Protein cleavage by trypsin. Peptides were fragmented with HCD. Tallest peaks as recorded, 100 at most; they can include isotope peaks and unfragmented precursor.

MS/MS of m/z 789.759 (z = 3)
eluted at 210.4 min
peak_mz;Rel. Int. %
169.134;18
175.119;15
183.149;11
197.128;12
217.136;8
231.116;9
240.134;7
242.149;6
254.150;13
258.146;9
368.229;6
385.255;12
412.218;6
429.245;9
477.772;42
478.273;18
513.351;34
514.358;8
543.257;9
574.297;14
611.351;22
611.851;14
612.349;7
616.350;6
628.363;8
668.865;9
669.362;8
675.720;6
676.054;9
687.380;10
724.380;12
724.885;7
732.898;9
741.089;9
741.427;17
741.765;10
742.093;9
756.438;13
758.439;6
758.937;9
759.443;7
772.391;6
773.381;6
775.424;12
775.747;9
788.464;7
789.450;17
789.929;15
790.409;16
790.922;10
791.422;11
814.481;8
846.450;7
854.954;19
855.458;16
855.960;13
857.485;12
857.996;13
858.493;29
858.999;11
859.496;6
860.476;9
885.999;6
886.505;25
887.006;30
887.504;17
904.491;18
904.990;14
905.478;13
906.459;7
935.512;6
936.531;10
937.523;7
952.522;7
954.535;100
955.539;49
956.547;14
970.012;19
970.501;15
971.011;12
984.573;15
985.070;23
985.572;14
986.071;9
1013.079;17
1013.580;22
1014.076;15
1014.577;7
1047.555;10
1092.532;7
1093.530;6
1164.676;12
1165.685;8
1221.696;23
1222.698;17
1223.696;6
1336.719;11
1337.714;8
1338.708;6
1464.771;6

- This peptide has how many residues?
  22 residues long.

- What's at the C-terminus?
  R, arginine.

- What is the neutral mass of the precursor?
  With 1.00728 as the proton mass, (m/z − 1.00728) × 3 = 2366.255 Da.

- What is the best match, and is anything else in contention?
  * (+43.01)-TGVKMVMIQDGPLPTGADKPLR: confident, 98%

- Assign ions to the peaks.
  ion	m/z
y1	175.119
y3	385.255
y4	513.351
y7	756.438
y8	857.485
y9	954.535
y9++	477.772
y11	1164.676
y12	1221.696
y12++	611.351
y13	1336.719
y13++	668.865
y14	1464.771
y14++	732.898
y16++	854.954
y17++	904.491
y18++	970.012
b4	429.245
y3-NH3	368.229
y9-H2O	936.531
y14-NH3++	724.380
y16-NH3++	846.450
b4-NH3	412.218
b5-NH3	543.257
b7-H2O	772.391
MV internal	231.116
IQ internal	242.149
y9++ 13C	478.273
y4 13C	514.358
y12++ 13C	611.851
y12++ 13C2	612.349
y13++ 13C	669.362
y14-NH3++ 13C	724.885
y16++ 13C	855.458
y16++ 13C2	855.960
y17++ 13C	904.990
y9 13C	955.539
y9 13C2	956.547
y11 13C	1165.685
y12 13C	1222.698
y12 13C2	1223.696
y13 13C	1337.714
y13 13C2	1338.708

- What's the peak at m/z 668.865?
  m/z 668.865 corresponds to y13++, i.e. the last 13 residues (DGPLPTGADKPLR), charge 2+.

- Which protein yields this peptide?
  Far upstream element-binding protein 3 (FUBP3, Q96I24), residues 192 to 213.

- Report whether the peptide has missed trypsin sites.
  1 missed: after K4.